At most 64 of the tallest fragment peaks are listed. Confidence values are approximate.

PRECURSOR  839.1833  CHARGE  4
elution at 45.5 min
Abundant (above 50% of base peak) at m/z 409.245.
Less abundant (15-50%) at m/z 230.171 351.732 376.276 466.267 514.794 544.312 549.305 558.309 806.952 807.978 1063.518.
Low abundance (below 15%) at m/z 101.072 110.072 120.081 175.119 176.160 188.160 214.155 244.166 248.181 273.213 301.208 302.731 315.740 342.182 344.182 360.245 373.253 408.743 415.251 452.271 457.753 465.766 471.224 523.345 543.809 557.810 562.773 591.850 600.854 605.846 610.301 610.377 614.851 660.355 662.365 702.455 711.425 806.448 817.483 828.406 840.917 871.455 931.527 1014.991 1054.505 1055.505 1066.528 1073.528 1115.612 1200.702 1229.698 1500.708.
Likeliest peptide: (+229.16)-K(+229.16)DDNPSLPPFERPEAEAMC(+57.02)TSFK(+229.16) 0.99
Modifications: a TMT 6/10/11-plex tag on the N-terminus, a TMT 6/10/11-plex tag on K1, carbamidomethylation on C19 and a TMT 6/10/11-plex tag on K23
Bonds covered: 14 of 22
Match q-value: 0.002
From protein: Albumin (Alb, P07724)
Location: 130-152
Protein's organism: Mus musculus
Measured neutral mass: 3352.704 Da
Peptide ends: one end was not made by the enzyme
Peak assignments: y1 at 376.276, y2 at 523.345, y3 at 610.377, y4 at 711.425, y5 at 871.455, y7 at 1073.528, y12^2+ at 828.406, y15^2+ at 1014.991, y16^2+ at 1063.518, b2 at 702.455, b2^2+ at 351.732, b3 at 817.483, b3^2+ at 409.245, b4 at 931.527, b4^2+ at 466.267, b5^2+ at 514.794, b6 at 1115.612, b6^2+ at 558.309, b7^2+ at 614.851, y16-H2O^2+ at 1054.505, b4-NH3^2+ at 457.753, b6-H2O^2+ at 549.305, b7-H2O^2+ at 605.846, int(PPF) at 342.182, int(PPFE) at 471.224, imm. F at 120.081, whole tag at 230.171

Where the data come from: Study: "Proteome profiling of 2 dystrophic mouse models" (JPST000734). Source organism: Mus musculus. Recorded for this sample: strain: C57BL/6 background; material: tibialis anterior muscle; health: mixed: healthy and Duchenne muscular dystrophy models; multiplexed genotypes: wild type, mdx, mdx52 (3 mice each); fraction: IEF fraction 49. The protease used was trypsin. Fragmentation: HCD; instrument: Q Exactive.